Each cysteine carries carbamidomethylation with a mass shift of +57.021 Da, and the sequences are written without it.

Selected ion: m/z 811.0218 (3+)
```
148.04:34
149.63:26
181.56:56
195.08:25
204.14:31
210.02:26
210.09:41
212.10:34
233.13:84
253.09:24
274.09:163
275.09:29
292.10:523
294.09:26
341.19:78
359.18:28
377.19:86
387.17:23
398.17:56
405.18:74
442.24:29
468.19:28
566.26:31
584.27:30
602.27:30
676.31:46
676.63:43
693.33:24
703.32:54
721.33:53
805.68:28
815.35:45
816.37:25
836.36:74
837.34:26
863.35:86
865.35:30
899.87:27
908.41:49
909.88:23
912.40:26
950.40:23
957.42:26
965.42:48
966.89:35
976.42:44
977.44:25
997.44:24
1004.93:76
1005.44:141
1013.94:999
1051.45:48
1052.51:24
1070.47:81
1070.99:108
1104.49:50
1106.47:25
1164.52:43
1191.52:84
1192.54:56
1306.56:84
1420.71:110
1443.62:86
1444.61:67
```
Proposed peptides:
- GSM(+15.99)IPNGESVHDSGAICTCTHGK | 0.99
PTMs: oxidation on M3
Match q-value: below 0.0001
From protein: Mucin-5AC (MUC5AC, P98088)
Protein positions: 767-789
Organism: Homo sapiens
Matched peaks:
1013.94: y19^2
292.10: b3
274.09: b3-18
1005.44: y19-17^2
863.35: y7
1443.62: y13
377.19: a4
1191.52: y11
1306.56: y12
1070.47: y20^2
341.19: y3
1004.93: y19-18^2
405.18: b4
398.17: internal-PNGE
703.32: y6
1104.49: y10
908.41: y17^2
965.42: y18^2
815.35: y15^2
976.42: y8
212.10: internal-PN
204.14: y2
602.27: y5
584.27: y5-18
442.24: y4
899.87: y17-17^2
253.09: internal-HD
387.17: b4-18

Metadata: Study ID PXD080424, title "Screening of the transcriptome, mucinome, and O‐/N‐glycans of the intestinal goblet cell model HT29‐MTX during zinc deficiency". organism=Homo sapiens. Proteolytic enzyme: trypsin. Instrument: Orbitrap Eclipse; fragmentation: HCD.